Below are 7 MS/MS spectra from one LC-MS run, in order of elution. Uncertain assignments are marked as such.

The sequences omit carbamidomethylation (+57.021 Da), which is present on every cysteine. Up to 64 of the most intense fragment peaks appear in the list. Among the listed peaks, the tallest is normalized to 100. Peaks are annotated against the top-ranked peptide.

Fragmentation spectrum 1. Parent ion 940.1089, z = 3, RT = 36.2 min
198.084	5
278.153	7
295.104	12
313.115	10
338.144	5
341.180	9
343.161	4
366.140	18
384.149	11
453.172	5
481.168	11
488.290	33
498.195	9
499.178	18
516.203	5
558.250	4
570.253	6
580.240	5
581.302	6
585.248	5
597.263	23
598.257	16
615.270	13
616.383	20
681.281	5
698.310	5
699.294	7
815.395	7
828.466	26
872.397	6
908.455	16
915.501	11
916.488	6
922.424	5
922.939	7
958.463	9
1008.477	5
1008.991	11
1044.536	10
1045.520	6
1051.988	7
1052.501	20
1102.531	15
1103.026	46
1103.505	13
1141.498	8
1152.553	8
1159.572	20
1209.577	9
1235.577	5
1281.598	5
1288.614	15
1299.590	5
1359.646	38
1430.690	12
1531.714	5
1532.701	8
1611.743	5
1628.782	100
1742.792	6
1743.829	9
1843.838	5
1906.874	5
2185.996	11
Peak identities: {"y2 +MK": 278.153, "y4 +PL": 488.290, "y5 +K": 616.383, "y7 +PD": 828.466, "y8 +S": 915.501, "y9 +E": 1044.536, "y10 +D": 1159.572, "y11 +E": 1288.614, "y12 +A": 1359.646, "y13 +A": 1430.690, "y14 +T": 1531.714, "y15 +P": 1628.782, "y17 +TN": 1843.838, "y17++": 922.424, "y19++ +TA": 1008.477, "y20++ +S": 1051.988, "y21++ +T": 1102.531, "b6": 516.203, "b7 +V": 615.270, "y15-NH3": 1611.743, "y21-H2O": 2185.996, "y24-H2O++": 1235.577, "b4-H2O": 313.115, "b5-H2O": 384.149, "b6-H2O": 498.195, "b6-NH3": 499.178, "b7-H2O": 597.263, "b7-NH3": 598.257, "b8-H2O": 698.310, "b8-NH3": 699.294, "internal PDK": 341.180, "internal PTAAED": 585.248}
Call: EGGSANVTSTATNPTAAEDESPDKPLMK
P(correct): 0.99
Mods: none
Calculated mass: 2817.2974 Da
Source protein: COP9 signalosome complex subunit 6 (SMACR_07365, A0A8S8ZQD8)

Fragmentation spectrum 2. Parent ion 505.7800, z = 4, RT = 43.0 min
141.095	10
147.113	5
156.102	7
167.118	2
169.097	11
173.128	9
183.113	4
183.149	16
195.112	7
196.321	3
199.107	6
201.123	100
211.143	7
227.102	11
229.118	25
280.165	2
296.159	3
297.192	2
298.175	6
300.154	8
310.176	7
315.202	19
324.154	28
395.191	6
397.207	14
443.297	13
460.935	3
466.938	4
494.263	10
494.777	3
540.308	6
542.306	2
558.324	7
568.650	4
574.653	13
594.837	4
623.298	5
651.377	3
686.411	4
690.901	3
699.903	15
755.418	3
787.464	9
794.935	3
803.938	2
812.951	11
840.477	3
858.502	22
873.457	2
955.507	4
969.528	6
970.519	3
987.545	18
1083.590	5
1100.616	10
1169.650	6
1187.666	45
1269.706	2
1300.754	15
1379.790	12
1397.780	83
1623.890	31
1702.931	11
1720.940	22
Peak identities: {"y1 +K": 147.113, "y3 +PA": 315.202, "y4 +K": 443.297, "y5 +D": 558.324, "y6 +K": 686.411, "y7 +T": 787.464, "y8 +A": 858.502, "y9 +E": 987.545, "y10 +L": 1100.616, "y11 +S": 1187.666, "y12 +L": 1300.754, "y15 +PEP": 1623.890, "y16 +P": 1720.940, "b2 +DI": 229.118, "b3 +A": 300.154, "b4 +P": 397.207, "b5 +P": 494.263, "b6 +E": 623.298, "y3-H2O": 297.192, "y3-NH3": 298.175, "y5-H2O": 540.308, "y9-H2O": 969.528, "y9-NH3": 970.519, "y10-NH3": 1083.590, "y10-NH3++": 542.306, "y11-H2O": 1169.650, "y13-H2O": 1379.790, "y15-NH3++": 803.938, "y16-H2O": 1702.931, "a2": 201.123, "internal PP-CO": 167.118, "internal AP": 169.097, "internal PL-CO": 183.149, "internal PP": 195.112, "internal PE-CO": 199.107, "internal PL": 211.143, "internal PE": 227.102, "internal PPE": 324.154, "internal APPE": 395.191}
Call: DIAPPEPLSLEATKDKPAK
P(correct): 0.99
Mods: none
Calculated mass: 2019.0888 Da
Source protein: BTB domain-containing protein (SMACR_07310, A0A8S8ZHR1)

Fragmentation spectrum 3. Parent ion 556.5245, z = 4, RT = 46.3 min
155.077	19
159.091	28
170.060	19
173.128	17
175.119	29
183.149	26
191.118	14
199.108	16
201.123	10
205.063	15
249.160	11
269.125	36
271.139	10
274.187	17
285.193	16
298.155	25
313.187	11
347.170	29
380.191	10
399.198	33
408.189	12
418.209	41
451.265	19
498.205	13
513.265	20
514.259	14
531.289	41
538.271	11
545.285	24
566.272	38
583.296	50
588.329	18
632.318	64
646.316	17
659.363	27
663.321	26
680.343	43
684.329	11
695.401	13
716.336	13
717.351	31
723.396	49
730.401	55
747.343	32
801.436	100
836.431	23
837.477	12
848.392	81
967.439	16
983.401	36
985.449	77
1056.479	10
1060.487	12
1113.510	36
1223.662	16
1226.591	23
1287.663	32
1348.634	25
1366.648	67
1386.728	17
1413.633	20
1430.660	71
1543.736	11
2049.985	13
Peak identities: {"y1 +R": 175.119, "y4 +PCL": 545.285, "y5 +S": 632.318, "y6 +D": 747.343, "y7 +T": 848.392, "y8 +H": 985.449, "y9 +A": 1056.479, "y10 +G": 1113.510, "y11 +I": 1226.591, "y13 +GM[+15.9949]": 1430.660, "y14 +I": 1543.736, "b5": 583.296, "b6 +P": 680.343, "y8-H2O": 967.439, "y13-CH4SO": 1366.648, "y13-NH3": 1413.633, "b2-NH3": 298.155, "b5-NH3": 566.272, "b6-NH3": 663.321, "internal PGN": 269.125, "Imm-W": 159.091}
Call: WKPGNPIGM[+15.9949]IGAHTDSPCLR
P(correct): 0.99
Mods: oxidation on M9
Calculated mass: 2222.0725 Da
Source protein: aspartyl aminopeptidase (SMACR_08078, A0A8S8ZSI8)

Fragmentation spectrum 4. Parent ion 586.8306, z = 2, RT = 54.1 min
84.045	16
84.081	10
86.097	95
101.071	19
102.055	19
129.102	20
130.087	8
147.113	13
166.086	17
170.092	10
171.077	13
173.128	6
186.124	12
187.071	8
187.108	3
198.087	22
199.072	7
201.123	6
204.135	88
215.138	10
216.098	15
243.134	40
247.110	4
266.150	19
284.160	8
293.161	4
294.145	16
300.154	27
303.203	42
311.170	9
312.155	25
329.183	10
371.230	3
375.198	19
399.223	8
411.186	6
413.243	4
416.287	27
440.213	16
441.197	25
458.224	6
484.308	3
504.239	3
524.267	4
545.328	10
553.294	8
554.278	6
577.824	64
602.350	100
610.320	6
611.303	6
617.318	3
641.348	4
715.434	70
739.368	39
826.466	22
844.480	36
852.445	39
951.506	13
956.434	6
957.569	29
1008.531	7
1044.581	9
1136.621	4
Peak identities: {"y1 +K": 147.113, "y2 +G": 204.135, "y3 +V": 303.203, "y4 +L": 416.287, "y5 +E": 545.328, "y6 +G": 602.350, "y7 +L": 715.434, "y8 +E": 844.480, "y9 +L": 957.569, "b2 +QS": 216.098, "b3 +L": 329.183, "b4 +E": 458.224, "y1-H2O": 129.102, "y1-NH3": 130.087, "y2-H2O": 186.124, "y2-NH3": 187.108, "y8-H2O": 826.466, "b2-H2O": 198.087, "b2-NH3": 199.072, "b3-H2O": 311.170, "b3-NH3": 312.155, "b4-H2O": 440.213, "b4-NH3": 441.197, "b5-H2O": 553.294, "b5-NH3": 554.278, "b6-H2O": 610.320, "b6-NH3": 611.303, "b7-H2O": 739.368, "b8-H2O": 852.445, "b10-H2O": 1008.531, "a1": 101.071, "precursor-H2O++": 577.824, "internal SL-CO": 173.128, "internal GE": 187.071, "internal SL": 201.123, "internal LE-CO": 215.138, "internal LE": 243.134, "internal ELG": 300.154, "internal GELV": 399.223, "internal LELG": 413.243, "Imm-E-H2O": 84.045, "Imm-K-NH3": 84.081, "Imm-L/I": 86.097, "Imm-E": 102.055}
Call: QSLELGELVGK
P(correct): 0.99
Mods: none
Calculated mass: 1171.6449 Da
Source protein: Carboxymethylenebutenolidase (SMACR_07279, A0A8S8ZN25)

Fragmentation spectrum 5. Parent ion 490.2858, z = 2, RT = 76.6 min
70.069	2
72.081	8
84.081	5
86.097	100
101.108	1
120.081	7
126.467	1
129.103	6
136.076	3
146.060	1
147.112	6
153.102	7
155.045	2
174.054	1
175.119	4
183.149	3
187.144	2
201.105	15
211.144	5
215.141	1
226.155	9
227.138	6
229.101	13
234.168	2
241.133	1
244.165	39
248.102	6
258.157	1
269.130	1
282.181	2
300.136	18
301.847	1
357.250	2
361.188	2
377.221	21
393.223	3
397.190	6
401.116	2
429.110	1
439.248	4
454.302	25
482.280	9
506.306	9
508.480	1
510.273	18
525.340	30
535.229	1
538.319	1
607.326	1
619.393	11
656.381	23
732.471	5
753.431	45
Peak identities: {"y1 +K": 147.112, "y2 +P": 244.165, "y3 +L": 357.250, "y4 +P": 454.302, "y5 +A": 525.340, "y6 +M": 656.381, "y7 +P": 753.431, "y7++": 377.221, "b2 +[+42.0106]-AL": 227.138, "y1-H2O": 129.103, "y2-H2O": 226.155, "internal LP-CO": 183.149, "internal PM-CO": 201.105, "internal LP": 211.144, "internal PM": 229.101, "internal APL": 282.181, "internal PMA": 300.136, "internal PMAP": 397.190, "internal PMAPL": 510.273, "internal PMAPLP": 607.326, "Imm-K-NH3": 84.081, "Imm-L/I": 86.097, "Imm-K": 101.108}
Call: [+42.0106]-ALPMAPLPK
P(correct): 0.99
Mods: acetylation on the N-terminus
Calculated mass: 978.5572 Da
Source protein: NADP-dependent oxidoreductase domain-containing protein (SMACR_04796, A0A8S9A0S5)

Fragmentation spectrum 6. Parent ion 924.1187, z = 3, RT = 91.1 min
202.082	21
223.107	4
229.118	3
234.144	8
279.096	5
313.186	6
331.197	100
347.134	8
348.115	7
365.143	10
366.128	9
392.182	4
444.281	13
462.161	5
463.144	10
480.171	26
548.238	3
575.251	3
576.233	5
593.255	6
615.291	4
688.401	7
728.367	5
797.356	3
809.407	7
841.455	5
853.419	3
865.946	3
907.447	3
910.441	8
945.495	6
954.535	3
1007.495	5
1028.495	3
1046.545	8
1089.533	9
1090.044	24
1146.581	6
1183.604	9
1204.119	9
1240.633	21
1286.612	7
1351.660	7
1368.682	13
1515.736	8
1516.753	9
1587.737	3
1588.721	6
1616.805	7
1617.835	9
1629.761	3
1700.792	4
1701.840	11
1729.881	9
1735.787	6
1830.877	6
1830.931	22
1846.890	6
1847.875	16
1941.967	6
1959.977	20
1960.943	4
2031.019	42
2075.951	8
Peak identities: {"y2 +SK": 234.144, "y3 +P": 331.197, "y4 +L": 444.281, "y6 +ML": 688.401, "y9 +AAD": 945.495, "y10 +T": 1046.545, "y11 +H": 1183.604, "y12 +G": 1240.633, "y13 +Q": 1368.682, "y14 +F": 1515.736, "y15 +T": 1616.805, "y16 +L": 1729.881, "y17 +T": 1830.931, "y18 +E": 1959.977, "y19 +A": 2031.019, "y20++ +F": 1089.533, "b2 +NS": 202.082, "b3 +Y": 365.143, "b4 +D": 480.171, "b5 +L": 593.255, "b14": 1587.737, "y3-H2O": 313.186, "y13-NH3": 1351.660, "y17-NH3++": 907.447, "y18-H2O": 1941.967, "y19-NH3++": 1007.495, "b3-H2O": 347.134, "b3-NH3": 348.115, "b4-H2O": 462.161, "b4-NH3": 463.144, "b5-H2O": 575.251, "b5-NH3": 576.233, "internal DL": 229.118, "internal YD": 279.096, "internal SYD": 366.128, "internal YDL": 392.182}
Call: NSYDLFAETLTFQGHTAADMLLPSK
P(correct): 0.99
Mods: none
Calculated mass: 2769.3320 Da
Source protein: Mannose-6-phosphate isomerase (SMACR_09165, A0A8S8ZWY9)

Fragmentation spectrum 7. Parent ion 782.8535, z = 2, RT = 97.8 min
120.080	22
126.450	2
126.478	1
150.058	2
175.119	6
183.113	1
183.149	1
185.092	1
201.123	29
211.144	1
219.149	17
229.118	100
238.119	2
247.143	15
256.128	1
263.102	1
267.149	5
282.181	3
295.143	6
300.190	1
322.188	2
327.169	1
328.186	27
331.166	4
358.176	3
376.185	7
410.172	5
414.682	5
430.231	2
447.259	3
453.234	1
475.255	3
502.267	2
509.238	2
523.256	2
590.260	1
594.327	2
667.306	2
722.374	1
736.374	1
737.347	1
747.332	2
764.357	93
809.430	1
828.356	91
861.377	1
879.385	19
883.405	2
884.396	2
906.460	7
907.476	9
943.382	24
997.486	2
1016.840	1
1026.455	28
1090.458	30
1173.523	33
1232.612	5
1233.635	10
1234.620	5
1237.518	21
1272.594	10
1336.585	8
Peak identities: {"y1 +R": 175.119, "y2 +F": 322.188, "y6": 828.356, "y6++": 414.682, "y7 +D": 943.382, "y8 +F": 1090.458, "y9 +F": 1237.518, "y10 +V": 1336.585, "b2 +VE": 229.118, "b3 +V": 328.186, "b4 +F": 475.255, "b6 +FD": 737.347, "y5-CH4SO": 667.306, "y6-CH4SO": 764.357, "y7-CH4SO": 879.385, "y8-CH4SO": 1026.455, "y9-CH4SO": 1173.523, "y10-CH4SO": 1272.594, "a2": 201.123, "a3": 300.190, "a4": 447.259, "internal VF-CO": 219.149, "internal VF": 247.143, "internal FD": 263.102, "internal FF-CO": 267.149, "internal FF": 295.143, "internal EVF-H2O": 358.176, "internal EVF": 376.185, "internal FFD": 410.172, "internal VFFD": 509.238, "internal EVFF": 523.256, "Imm-F": 120.080}
Call: VEVFFDPM[+15.9949]MMFR
P(correct): 0.50
Other candidates: VEVFFDPMM[+15.9949]MFR, probability 0.40; VEVFFDPMMM[+15.9949]FR, probability 0.05
Source protein: Pathogen-related protein (SMACR_04517, A0A8S8ZL41)

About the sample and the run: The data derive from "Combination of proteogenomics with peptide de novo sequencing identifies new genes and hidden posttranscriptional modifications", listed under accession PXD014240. Sample source (organism): Sordaria macrospora. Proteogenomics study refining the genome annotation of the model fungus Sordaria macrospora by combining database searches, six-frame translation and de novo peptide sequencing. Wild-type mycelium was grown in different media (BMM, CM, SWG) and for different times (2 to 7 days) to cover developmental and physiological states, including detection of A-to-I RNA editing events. Sample conditions: strain: R19027 (wild type); genotype: wild type; genome: PRJNA391581; material: mycelium; time: 7 days; medium: BMM liquid medium; method: trypsin digestion, pH 8. Cleavage enzyme: trypsin.